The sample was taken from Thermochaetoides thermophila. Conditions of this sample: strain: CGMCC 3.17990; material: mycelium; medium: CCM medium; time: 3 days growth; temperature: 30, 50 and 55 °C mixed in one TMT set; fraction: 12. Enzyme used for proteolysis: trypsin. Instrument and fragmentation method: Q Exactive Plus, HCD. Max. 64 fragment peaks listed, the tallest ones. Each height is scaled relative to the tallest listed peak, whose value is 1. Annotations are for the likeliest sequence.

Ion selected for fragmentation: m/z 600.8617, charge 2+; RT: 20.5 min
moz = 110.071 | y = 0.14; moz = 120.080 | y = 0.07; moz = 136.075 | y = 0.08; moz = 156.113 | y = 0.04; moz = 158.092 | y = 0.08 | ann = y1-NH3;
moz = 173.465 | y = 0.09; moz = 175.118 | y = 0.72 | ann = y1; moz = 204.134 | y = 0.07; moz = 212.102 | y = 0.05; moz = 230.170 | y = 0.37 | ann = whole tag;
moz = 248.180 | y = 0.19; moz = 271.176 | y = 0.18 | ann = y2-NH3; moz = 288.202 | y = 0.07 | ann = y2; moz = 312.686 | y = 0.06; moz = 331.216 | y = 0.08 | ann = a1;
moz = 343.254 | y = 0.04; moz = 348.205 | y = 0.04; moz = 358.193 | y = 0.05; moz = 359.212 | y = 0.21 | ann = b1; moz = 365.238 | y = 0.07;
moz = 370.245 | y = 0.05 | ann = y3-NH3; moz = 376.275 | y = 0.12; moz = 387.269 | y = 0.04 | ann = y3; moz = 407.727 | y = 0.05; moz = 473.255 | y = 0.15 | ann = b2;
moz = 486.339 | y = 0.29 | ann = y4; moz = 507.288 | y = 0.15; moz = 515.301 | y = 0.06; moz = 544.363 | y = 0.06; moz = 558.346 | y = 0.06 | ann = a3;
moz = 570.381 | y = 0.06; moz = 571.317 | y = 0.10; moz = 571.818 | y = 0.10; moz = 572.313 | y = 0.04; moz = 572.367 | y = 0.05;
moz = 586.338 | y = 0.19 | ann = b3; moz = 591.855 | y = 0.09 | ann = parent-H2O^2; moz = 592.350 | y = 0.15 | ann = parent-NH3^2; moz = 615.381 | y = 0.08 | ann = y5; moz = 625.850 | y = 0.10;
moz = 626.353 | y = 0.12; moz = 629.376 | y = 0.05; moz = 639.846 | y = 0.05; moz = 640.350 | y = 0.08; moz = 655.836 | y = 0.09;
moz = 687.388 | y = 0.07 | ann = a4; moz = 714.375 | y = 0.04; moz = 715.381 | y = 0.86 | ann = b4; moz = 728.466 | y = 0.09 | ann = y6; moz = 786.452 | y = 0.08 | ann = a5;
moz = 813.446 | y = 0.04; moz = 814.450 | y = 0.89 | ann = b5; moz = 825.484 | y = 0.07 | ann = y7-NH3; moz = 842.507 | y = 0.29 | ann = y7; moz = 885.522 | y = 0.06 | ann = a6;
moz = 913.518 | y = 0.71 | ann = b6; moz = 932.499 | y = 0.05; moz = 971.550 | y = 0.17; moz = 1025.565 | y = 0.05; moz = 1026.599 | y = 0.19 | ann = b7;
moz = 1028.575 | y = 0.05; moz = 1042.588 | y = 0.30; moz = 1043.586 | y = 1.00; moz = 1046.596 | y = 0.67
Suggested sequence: (+229.16)-ENLEVVIR
Est. probability: 99%
PTMs: a TMT 6/10/11-plex tag on the N-terminus | Molecular formula: C50[13C]4H94N13[15N]O16 | Error: +1.0 ppm | Cleavages seen: 7 of 7 | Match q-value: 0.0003 | Protein match: tRNA ligase (CTHT_0034810, G0S6G2)